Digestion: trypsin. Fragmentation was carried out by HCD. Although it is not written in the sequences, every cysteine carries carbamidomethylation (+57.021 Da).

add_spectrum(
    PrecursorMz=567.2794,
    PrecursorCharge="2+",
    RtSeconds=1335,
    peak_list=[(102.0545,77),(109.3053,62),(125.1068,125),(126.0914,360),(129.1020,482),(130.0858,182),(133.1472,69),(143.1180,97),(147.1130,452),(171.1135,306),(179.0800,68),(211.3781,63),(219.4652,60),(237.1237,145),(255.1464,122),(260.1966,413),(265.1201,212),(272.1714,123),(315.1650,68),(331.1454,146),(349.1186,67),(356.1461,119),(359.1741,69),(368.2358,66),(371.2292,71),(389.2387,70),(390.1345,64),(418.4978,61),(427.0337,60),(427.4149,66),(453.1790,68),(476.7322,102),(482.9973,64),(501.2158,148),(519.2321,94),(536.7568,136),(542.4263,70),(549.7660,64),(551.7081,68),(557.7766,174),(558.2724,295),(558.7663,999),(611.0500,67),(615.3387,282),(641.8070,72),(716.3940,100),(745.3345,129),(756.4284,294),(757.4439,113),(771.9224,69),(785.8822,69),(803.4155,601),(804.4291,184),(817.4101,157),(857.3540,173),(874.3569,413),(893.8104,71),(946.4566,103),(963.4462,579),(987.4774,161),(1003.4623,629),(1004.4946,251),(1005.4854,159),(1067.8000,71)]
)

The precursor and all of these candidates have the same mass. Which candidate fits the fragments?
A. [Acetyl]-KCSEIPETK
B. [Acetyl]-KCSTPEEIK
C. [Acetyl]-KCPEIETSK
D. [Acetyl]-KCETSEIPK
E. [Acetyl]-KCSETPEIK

[Acetyl]-KCSTPEEIK, candidate B. The matched b and y ions number 6 for A, 11 for B, 5 for C, 5 for D and 9 for E.

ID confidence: 0.99
Interpreted peaks: 558.77: prec-NH3(2+); 803.42: y7; 963.45: y8; 129.10: y1-H2O; 147.11: y1; 874.36: b7; 260.20: y2; 171.11: b1; 558.27: prec-H2O(2+); 615.34: y5; 130.09: y1-NH3; 501.22: b4-H2O; 331.15: b2; 356.15: int. PEE; 716.39: y6; 143.12: a1; 519.23: b4; 102.05: imm(E); 371.23: y3-H2O; 389.24: y3; 349.12: int. CST